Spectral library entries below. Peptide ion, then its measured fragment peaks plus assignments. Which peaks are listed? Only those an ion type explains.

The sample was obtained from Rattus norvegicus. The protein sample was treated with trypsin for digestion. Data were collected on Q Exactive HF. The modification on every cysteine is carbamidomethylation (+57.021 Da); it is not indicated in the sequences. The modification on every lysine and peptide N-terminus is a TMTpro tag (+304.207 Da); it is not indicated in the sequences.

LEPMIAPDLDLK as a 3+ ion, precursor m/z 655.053
1. 185.092:79 internal-PD-28
2. 213.087:328 internal-PD
3. 227.103:48 internal-EP
4. 284.124:59 internal-APD
5. 305.215:57 tag ion
6. 326.171:94 internal-PDL
7. 418.299:151 b1
8. 441.198:225 internal-PDLD
9. 451.320:444 y1
10. 519.346:29 a2
11. 547.341:581 b2
12. 564.404:335 y2
13. 644.394:186 b3
14. 679.431:328 y3
15. 747.440:154 a4
16. 775.435:999 b4
17. 792.515:166 y4
18. 860.524:92 a5
19. 888.519:324 b5
20. 907.542:142 y5
21. 959.556:279 b6
22. 986.585:39 y6-18
23. 1004.595:408 y6
24. 1075.633:59 y7
How sure: secure, 99%

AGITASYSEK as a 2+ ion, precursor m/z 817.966
1. 305.214:841 tag ion
2. 348.257:321 a1
3. 376.252:940 b1
4. 433.273:685 b2
5. 451.320:984 y1
6. 518.362:444 a3
7. 546.358:920 b3
8. 580.362:377 y2
9. 647.405:790 b4
10. 667.395:901 y3
11. 718.442:723 b5
12. 805.474:723 b6
13. 830.458:616 y4
14. 917.491:453 y5
15. 918.493:523 y5 M+1
16. 1055.573:469 b8
17. 1089.575:999 y7
18. 1184.611:489 b9
How sure: secure, 99%

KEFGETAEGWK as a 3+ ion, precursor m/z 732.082
1. 305.215:181 tag ion
2. 451.320:354 y1
3. 637.402:108 y2
4. 694.422:342 y3
5. 737.517:82 b1
6. 779.427:140 b9^2
7. 866.560:121 b2
8. 894.501:126 y5
9. 995.550:141 y6
10. 1181.615:94 y8
11. 1199.694:268 b5
12. 1300.739:214 b6
13. 1328.680:79 y9
14. 1371.778:186 b7
15. 1457.725:90 y10
16. 1500.821:267 b8
17. 2194.235:999 p
How sure: secure, 99%